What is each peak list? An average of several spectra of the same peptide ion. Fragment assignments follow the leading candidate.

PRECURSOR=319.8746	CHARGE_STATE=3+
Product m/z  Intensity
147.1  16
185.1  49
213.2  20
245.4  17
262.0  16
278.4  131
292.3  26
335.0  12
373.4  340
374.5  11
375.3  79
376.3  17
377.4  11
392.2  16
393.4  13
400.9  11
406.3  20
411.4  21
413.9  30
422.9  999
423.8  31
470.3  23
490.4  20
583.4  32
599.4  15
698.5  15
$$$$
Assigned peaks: 375.3 y3+ +IDK, 373.4 y6++ +RTL, 422.9 y7++ +V, 470.3 b4+, 583.4 b5+ +L, 292.3 b5++, 413.9 y7-H2O++, 376.3 y3+ isotope
Peptide call: IVRTLIDK
Reliability: 99%
PTMs: none
Bonds covered: 4 of 7
From protein: Probable 26S proteasome regulatory subunit rpn6 (rpn6, Q9P7S2)
Order taken from the database: R3-T4, I6-K8

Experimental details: The sample was sourced from Schizosaccharomyces pombe. Fragmentation by CID. Low-resolution MS/MS; allow 0.5 m/z on fragment masses.